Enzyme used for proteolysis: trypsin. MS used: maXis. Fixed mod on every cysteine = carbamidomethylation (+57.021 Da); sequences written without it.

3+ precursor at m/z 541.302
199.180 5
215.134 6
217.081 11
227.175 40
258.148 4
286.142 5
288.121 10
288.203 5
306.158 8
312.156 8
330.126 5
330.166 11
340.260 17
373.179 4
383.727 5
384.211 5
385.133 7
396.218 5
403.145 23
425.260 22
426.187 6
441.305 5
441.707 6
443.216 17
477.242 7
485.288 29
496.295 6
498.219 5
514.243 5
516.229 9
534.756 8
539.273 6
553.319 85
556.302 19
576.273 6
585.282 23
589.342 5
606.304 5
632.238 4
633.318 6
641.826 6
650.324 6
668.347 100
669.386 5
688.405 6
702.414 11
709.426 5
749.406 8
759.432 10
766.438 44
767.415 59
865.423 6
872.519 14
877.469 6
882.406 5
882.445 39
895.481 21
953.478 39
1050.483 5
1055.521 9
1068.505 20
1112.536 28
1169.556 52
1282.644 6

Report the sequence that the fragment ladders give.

Neutral mass 1620.884 Da (precursor m/z 541.302, 3+).

Beginning at water plus a proton (19.018), read the y ions from the C-terminus:
y2 288.203: +269.185 = tentatively L/I + R, order unknown
y3 425.260: +137.057 = H
y4 496.295: +71.035 = A
y5 553.319: +57.024 = G
y6 668.347: +115.028 = D
y7 767.415: +99.068 = V
y8 882.445: +115.030 = D
y9 953.478: +71.033 = A
y10 1068.505: +115.027 = D
y11 1169.556: +101.051 = T
y12 1282.644: +113.088 = L/I
Beyond the last y ion, up to the whole peptide (MH+): 339.25 = a gap, not read here

b ladder as read from the N-terminus, with a proton (1.007) as the base:
b2 227.175: +226.168 = possibly L/I + L/I
b3 340.260: +113.085 = L/I

From these steps alone: {226.168}LLTDADVDGAH{269.185}. L = Leu or Ile.

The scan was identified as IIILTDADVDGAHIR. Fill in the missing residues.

II weighs 226.168, for the gap of 226.168.
IR weighs 269.185, for the gap of 269.185.
The whole peptide comes to 1620.884 Da, against 1620.884 measured.

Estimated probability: 99%
Fragment assignments: 668.35 is y6, 553.32 is y5, 767.42 is y7, 1169.56 is y11, 227.18 is b2, 882.45 is y8, 953.48 is y9, 585.28 is y11++, 403.15 is internal TDAD, 425.26 is y3, 1068.51 is y10, 340.26 is b3, 217.08 is internal TD, 330.17 is internal LTD, 288.12 is internal TDA, 534.76 is y10++, 312.16 is internal LTD-H2O, 749.41 is y7-H2O, 477.24 is y9++, 1282.64 is y12, 576.27 is y11-H2O++, 496.30 is y4, 641.83 is y12++, 865.42 is y8-NH3, 288.20 is y2, 286.14 is internal ADV, 384.21 is y7++, 441.31 is internal IILT, 199.18 is a2